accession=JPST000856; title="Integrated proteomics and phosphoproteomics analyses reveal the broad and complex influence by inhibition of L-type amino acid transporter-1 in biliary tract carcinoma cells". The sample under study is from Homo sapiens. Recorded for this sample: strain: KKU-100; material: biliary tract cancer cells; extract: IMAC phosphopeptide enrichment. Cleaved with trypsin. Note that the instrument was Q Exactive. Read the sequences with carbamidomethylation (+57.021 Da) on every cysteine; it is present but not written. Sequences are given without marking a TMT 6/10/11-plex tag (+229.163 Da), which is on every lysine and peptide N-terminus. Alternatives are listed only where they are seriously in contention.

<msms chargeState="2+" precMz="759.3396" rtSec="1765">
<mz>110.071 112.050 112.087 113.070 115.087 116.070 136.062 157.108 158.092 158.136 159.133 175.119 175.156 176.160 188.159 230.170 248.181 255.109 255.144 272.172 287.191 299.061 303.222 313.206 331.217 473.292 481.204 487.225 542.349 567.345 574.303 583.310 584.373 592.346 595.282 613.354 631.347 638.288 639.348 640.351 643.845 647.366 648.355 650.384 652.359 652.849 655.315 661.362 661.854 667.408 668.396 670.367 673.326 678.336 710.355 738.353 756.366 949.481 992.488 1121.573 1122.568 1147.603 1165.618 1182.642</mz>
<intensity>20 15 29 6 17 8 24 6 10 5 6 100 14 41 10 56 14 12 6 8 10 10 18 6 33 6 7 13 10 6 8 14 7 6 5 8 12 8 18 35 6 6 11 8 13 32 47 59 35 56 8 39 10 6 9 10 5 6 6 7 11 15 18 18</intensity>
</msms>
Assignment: TPRT[Phospho]PAS[Phospho]QDR
Est. probability: 0.99
Other candidates: none found
Calculated mass: 1516.6639 Da | Intensity explained: 36% | Bond coverage: 3 of 9 | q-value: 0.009 | From protein: Cell division cycle 5-like protein (CDC5L, Q99459) | Position in protein: 352-361 | Taxon: Homo sapiens | Residues whose order the peaks leave open: P2-R3, T4-D9
Identified fragments: 112.087 Imm-R-NH3, 157.108 y1-H2O, 158.092 y1-NH3, 175.119 y1, 230.170 tag ion, 303.222 a1, 331.217 b1, 487.225 y4-H3PO4, 567.345 b3-NH3, 584.373 b3, 655.315 y6-H3PO4, 667.408 b4-H3PO4, 710.355 precursor-H3PO4++